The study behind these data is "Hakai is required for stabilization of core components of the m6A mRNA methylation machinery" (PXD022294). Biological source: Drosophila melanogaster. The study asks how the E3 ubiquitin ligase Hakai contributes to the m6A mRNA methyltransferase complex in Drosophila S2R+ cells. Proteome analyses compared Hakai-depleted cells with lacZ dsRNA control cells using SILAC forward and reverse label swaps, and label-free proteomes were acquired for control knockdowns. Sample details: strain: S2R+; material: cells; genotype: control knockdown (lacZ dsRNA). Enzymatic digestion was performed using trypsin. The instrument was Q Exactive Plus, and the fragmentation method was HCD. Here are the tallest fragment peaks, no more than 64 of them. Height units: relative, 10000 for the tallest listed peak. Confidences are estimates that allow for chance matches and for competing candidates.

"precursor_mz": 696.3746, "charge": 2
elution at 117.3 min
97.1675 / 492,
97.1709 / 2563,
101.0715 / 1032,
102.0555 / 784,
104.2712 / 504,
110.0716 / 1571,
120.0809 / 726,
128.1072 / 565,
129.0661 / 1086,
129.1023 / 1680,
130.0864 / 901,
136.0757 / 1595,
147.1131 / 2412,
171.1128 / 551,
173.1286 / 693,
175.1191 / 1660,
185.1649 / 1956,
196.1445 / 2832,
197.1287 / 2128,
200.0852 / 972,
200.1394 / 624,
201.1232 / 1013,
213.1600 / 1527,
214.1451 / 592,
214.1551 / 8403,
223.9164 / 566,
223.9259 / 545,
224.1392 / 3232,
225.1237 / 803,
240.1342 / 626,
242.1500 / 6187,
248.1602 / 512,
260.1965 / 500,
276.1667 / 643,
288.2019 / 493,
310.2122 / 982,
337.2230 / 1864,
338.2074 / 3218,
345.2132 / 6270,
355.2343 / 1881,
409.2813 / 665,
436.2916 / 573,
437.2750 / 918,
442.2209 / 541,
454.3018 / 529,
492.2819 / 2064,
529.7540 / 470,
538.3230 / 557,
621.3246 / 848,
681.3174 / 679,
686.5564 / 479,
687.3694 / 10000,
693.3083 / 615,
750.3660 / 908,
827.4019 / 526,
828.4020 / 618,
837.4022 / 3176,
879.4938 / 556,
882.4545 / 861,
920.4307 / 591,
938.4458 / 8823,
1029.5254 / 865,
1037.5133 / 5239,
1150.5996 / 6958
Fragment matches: 687.3694 prec-H2O++ | 938.4458 y8 | 214.1551 a2 | 1150.5996 y10 | 345.2132 y3 | 242.1500 b2 | 1037.5133 y9 | 224.1392 b2-H2O | 338.2074 b3-NH3 | 837.4022 y7 | 147.1131 y1 | 492.2819 y4 | 185.1649 internal IV-CO | 355.2343 b3 | 337.2230 b3-H2O | 129.1023 y1-H2O | 213.1600 internal IV | 101.0715 a1 | 201.1232 internal VT | 437.2750 b4-NH3 | 750.3660 y6 | 130.0864 y1-NH3 | 1029.5254 b9-H2O | 882.4545 b8-H2O | 621.3246 y5 | 225.1237 b2-NH3 | 102.0555 immonium E | 120.0809 immonium F | 173.1286 internal VT-CO | 920.4307 y8-H2O | 436.2916 b4-H2O | 538.3230 b5-NH3 | 454.3018 b4 | 248.1602 y2
Peptide matches:
1. QIIVTSEEFPTK: 99%
Calculated monoisotopic mass: 1390.7344 Da | Precursor error: +0.2 ppm | Explained intensity: 76% | Cleavages seen: 10 of 11 | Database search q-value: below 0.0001 | Taxon: Drosophila melanogaster